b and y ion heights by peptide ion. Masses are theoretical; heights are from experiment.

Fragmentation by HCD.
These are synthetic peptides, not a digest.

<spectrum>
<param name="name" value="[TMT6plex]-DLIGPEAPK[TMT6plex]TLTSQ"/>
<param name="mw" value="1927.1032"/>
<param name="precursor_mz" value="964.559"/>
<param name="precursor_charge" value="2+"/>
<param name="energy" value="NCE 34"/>
<Mz>147.076 234.108 335.156 345.197 458.281 571.365 628.387 650.869 690.419 725.440 740.942 797.484 848.008 854.482 891.524 906.546 925.519 1003.599 1074.636 1203.678 1300.731 1357.752 1470.837 1583.921</Mz>
<height>0.030 0.030 0.010 0.990 1.000 0.670 0.320 0.010 0.150 0.020 0.170 0.140 0.130 0.190 0.070 0.020 0.170 0.320 0.100 0.020 0.090 0.200 0.040 0.030</height>
<assignment>"y1" "y2" "y3" "b1" "b2" "b3" "b4" "y10²⁺" "b9²⁺" "b5" "b10²⁺" "b11²⁺" "b12²⁺" "b6" "b13²⁺" "y6" "b7" "y7" "y8" "y9" "y10" "y11" "y12" "y13"</assignment>
</spectrum>

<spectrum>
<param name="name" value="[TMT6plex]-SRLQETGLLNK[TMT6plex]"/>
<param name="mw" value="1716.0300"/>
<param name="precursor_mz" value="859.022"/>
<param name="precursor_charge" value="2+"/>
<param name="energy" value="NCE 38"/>
<Mz>317.202 376.276 473.303 490.319 501.283 557.825 603.403 671.388 714.446 716.487 773.508 843.489 874.556 1003.599 1114.642 1131.657 1227.726 1244.741 1341.769</Mz>
<height>0.080 1.000 0.320 0.480 0.060 0.080 0.350 0.130 0.080 0.120 0.170 0.260 0.280 0.090 0.120 0.150 0.090 0.160 0.230</height>
<assignment>"b1" "y1" "b2" "y2" "b7²⁺" "b8²⁺" "y3" "b10²⁺" "b4" "y4" "y5" "b5" "y6" "y7" "b8" "y8" "b9" "y9" "b10"</assignment>
</spectrum>

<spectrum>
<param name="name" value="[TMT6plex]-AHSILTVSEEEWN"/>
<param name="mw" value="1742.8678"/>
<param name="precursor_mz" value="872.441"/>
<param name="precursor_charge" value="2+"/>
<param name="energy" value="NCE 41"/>
<Mz>133.061 301.207 319.140 426.761 438.266 519.811 525.298 638.382 751.466 852.514 951.582 1038.615 1167.657</Mz>
<height>0.153 0.333 0.125 0.236 0.486 0.056 1.000 0.875 0.542 0.250 0.069 0.042 0.042</height>
<assignment>"y1" "b1" "y2" "b6²⁺" "b2" "b8²⁺" "b3" "b4" "b5" "b6" "b7" "b8" "b9"</assignment>
</spectrum>

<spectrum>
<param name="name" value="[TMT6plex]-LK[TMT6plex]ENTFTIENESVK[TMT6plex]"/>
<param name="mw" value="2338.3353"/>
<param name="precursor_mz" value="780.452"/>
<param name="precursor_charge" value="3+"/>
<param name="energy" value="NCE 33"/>
<Mz>343.254 350.760 376.276 415.281 472.302 475.344 522.826 562.376 596.361 646.884 691.419 700.512 703.426 767.948 805.462 824.969 829.555 889.490 933.006 934.504 943.598 982.541 999.051 1044.645 1047.588 1148.636 1191.714 1292.761 1295.704 1510.795 1534.888</Mz>
<height>0.050 0.030 0.530 0.110 0.160 0.200 0.360 0.530 0.510 1.000 0.230 0.030 0.300 0.460 0.410 0.170 0.040 0.160 0.060 0.420 0.040 0.010 0.030 0.050 0.160 0.130 0.050 0.060 0.030 0.010 0.010</height>
<assignment>"b1" "b2²⁺" "y1" "b3²⁺" "b4²⁺" "y2" "b5²⁺" "y3" "b6²⁺" "b7²⁺" "y4" "b2" "b8²⁺" "b9²⁺" "y5" "b10²⁺" "b3" "b11²⁺" "b12²⁺" "y6" "b4" "b13²⁺" "y13²⁺" "b5" "y7" "y8" "b6" "b7" "y9" "y11" "b9"</assignment>
</spectrum>

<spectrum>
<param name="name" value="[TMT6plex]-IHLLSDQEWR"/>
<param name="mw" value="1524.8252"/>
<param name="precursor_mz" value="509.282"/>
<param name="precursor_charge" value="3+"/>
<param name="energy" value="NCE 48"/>
<Mz>175.119 240.660 297.202 343.254 361.198 480.313 490.241 593.397 618.299 733.326 820.358 933.442</Mz>
<height>0.230 0.140 0.010 1.000 0.280 0.880 0.030 0.060 0.140 0.030 0.080 0.030</height>
<assignment>"y1" "b2²⁺" "b3²⁺" "b1" "y2" "b2" "y3" "b3" "y4" "y5" "y6" "y7"</assignment>
</spectrum>

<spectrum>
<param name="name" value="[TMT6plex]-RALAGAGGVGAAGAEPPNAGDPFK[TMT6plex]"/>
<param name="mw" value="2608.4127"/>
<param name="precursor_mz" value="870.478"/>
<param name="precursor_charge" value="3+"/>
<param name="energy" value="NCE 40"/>
<Mz>310.702 376.276 386.271 413.758 442.269 457.308 491.803 520.314 523.344 537.793 555.833 570.393 586.319 591.351 619.862 620.397 655.381 698.451 719.902 735.424 768.428 769.488 792.445 826.510 863.482 883.531 977.525 982.600 1039.621 1074.578 1110.658 1171.631 1181.695 1238.717 1309.754 1438.796</Mz>
<height>0.030 0.220 0.030 0.020 0.090 0.020 0.090 0.350 0.090 0.040 0.270 0.010 0.170 0.160 0.270 1.000 0.080 0.010 0.060 0.040 0.020 0.010 0.080 0.020 0.070 0.080 0.050 0.030 0.060 0.090 0.040 0.070 0.020 0.040 0.040 0.100</height>
<assignment>"y3²⁺" "y1" "b1" "b7²⁺" "b8²⁺" "b2" "b9²⁺" "b10²⁺" "y2" "y8²⁺" "b11²⁺" "b3" "y9²⁺" "b12²⁺" "b13²⁺" "y3" "b14²⁺" "b5" "b15²⁺" "y4" "b16²⁺" "b6" "y5" "b7" "y6" "b8" "y7" "b9" "b10" "y8" "b11" "y9" "b12" "b13" "b14" "b15"</assignment>
</spectrum>

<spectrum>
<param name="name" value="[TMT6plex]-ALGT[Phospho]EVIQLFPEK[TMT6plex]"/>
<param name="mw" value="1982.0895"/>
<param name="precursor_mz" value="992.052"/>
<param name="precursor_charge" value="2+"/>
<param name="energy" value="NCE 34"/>
<Mz>301.207 376.276 414.291 471.313 505.318 602.371 749.440 862.524 880.438 990.582 993.522 1103.666 1121.581 1202.735 1331.777 1381.733</Mz>
<height>0.260 0.680 0.180 0.150 0.050 1.000 0.470 0.180 0.130 0.170 0.140 0.170 0.090 0.090 0.070 0.050</height>
<assignment>"b1" "y1" "b2" "b3" "y2" "y3" "y4" "y5" "b6" "y6" "b7" "y7" "b8" "y8" "y9" "b10"</assignment>
</spectrum>

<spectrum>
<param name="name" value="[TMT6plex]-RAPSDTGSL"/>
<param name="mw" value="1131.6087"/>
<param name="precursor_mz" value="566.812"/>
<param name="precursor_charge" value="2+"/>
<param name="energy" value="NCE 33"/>
<Mz>132.102 219.134 276.155 321.200 377.203 378.714 386.271 429.238 457.308 457.748 501.264 676.315 747.352 756.420 857.468 914.489 1001.521</Mz>
<height>0.050 0.090 0.020 0.020 0.010 1.000 0.040 0.050 0.030 0.100 0.250 0.030 0.010 0.040 0.010 0.030 0.020</height>
<assignment>"y1" "y2" "y3" "b4²⁺" "y4" "b5²⁺" "b1" "b6²⁺" "b2" "b7²⁺" "b8²⁺" "y7" "y8" "b5" "b6" "b7" "b8"</assignment>
</spectrum>